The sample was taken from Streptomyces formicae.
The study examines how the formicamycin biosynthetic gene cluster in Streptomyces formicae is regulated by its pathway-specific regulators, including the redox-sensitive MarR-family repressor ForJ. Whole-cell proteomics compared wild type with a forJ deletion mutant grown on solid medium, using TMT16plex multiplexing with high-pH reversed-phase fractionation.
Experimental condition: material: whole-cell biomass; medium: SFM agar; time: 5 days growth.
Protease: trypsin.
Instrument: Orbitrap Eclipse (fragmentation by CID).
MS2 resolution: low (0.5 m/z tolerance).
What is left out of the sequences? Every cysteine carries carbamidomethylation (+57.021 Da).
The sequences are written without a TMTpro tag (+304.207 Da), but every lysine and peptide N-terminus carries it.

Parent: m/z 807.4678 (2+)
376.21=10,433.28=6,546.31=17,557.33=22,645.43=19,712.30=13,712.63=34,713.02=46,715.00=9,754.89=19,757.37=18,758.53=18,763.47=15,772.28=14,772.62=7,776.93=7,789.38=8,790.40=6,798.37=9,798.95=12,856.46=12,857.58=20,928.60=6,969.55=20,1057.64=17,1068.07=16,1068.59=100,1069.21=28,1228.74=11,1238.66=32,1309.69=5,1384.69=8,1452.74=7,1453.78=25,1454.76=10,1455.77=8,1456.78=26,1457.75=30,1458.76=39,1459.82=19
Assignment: AGIVLVAEGNPNR
Estimated probability: 0.99
Chemical formula: C64[13C]7H121N19[15N]2O21
Theoretical neutral mass: 1612.9221 Da
Share of listed intensity explained: 45%
Cleavages seen: 9 of 12
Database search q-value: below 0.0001
Order not shown by the fragments: G9-N10, P11-R13
Fragment ions:
ion	m/z
y5+	557.33
y7+	757.37
y8+	856.46
y9+	969.55
y10+	1068.59
y12+	1238.66
b1+	376.21
b2+	433.28
b3+	546.31
b4+	645.43
b5+	758.53
b6+	857.58
b7+	928.60
b8+	1057.64
b10+	1228.74
precursor-H2O++	798.37